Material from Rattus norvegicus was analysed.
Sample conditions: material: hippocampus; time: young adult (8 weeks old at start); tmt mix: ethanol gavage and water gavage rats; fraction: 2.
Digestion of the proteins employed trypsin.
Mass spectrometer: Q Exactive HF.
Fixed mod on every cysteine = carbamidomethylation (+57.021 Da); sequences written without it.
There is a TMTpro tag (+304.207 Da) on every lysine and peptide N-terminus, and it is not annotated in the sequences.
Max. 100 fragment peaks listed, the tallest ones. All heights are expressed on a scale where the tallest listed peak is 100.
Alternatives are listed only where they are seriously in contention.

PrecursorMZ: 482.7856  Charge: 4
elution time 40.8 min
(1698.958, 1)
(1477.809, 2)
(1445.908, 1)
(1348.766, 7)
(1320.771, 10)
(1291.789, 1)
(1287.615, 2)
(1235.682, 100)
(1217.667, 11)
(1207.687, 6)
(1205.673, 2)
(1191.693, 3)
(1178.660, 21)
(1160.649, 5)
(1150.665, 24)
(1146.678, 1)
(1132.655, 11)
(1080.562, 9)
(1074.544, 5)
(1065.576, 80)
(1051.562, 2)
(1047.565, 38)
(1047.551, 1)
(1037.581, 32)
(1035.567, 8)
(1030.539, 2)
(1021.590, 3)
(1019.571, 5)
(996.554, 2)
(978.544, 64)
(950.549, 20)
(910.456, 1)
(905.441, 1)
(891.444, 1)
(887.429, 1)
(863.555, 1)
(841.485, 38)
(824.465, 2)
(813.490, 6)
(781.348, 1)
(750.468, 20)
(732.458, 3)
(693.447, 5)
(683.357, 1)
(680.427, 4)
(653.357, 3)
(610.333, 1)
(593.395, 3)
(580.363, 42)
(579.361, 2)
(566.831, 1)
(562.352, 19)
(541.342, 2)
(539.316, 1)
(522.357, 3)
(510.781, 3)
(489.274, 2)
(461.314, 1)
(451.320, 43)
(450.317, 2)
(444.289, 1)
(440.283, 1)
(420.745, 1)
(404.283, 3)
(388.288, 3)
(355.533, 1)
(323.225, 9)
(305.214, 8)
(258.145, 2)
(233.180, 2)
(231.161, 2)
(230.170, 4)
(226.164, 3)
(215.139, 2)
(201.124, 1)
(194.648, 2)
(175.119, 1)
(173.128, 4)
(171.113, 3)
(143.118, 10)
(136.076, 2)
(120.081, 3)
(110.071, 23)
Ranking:
1. RPGPEHSLGLEK - 0.99
Monoisotopic mass: 1927.1136 Da
Protein match: DIS3-like exonuclease 2 (Dis3l2, A0A0G2K6W6)
Species: Rattus norvegicus
Measured neutral mass: 1927.113 Da
Order not fixed by the main ion series: P2-E5
Assigned peaks:
b9+ 1235.68
b7+ 1065.58
b6+ 978.54
y1+ 451.32
y2+ 580.36
b7-H2O+ 1047.57
b5+ 841.49
a7+ 1037.58
a8+ 1150.67
imm(H) 110.07
b8+ 1178.66
y4+ 750.47
a6+ 950.55
y2-H2O+ 562.35
b9-H2O+ 1217.67
a10+ 1320.77
int(LG-CO) 143.12
cleaved tag 305.21
b10+ 1348.77
a9+ 1207.69
a5+ 813.49
y3+ 693.45
b8-H2O+ 1160.65
int(SL-CO) 173.13
y4-H2O+ 732.46
int(LG) 171.11
y1++ 226.16
b2-NH3+ 541.34
b11+ 1477.81
int(SLG) 258.15
b5-NH3+ 824.47
b1++ 231.16
y5+ 863.56
b1+ 461.31
int(SL) 201.12